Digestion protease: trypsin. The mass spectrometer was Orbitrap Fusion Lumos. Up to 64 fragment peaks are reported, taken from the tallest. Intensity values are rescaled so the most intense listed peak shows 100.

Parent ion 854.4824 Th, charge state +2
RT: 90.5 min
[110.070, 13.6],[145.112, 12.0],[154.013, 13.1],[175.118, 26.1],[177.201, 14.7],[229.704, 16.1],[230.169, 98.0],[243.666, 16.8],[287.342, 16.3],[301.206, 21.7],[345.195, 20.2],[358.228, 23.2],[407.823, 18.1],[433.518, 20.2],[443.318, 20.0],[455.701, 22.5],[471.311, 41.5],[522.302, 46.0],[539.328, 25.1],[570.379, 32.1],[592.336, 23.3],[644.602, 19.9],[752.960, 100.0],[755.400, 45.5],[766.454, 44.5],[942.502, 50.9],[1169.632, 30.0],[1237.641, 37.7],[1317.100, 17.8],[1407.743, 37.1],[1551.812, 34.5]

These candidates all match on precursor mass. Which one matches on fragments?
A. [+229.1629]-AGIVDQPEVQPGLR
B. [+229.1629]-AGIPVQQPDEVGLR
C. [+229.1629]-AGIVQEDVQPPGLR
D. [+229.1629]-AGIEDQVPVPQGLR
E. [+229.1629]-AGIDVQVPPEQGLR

C: [+229.1629]-AGIVQEDVQPPGLR. Counting the matched b and y ions gives 7 for A, 6 for B, 11 for C, 8 for D and 6 for E.

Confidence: high
Peak labels:
175.118: y1
539.328: y5
766.454: y7
1237.641: y11
1407.743: y13
301.206: b1
358.228: b2
471.311: b3
570.379: b4
942.502: b7
1169.632: b9
522.302: y5-NH3
443.318: a3
230.169: whole tag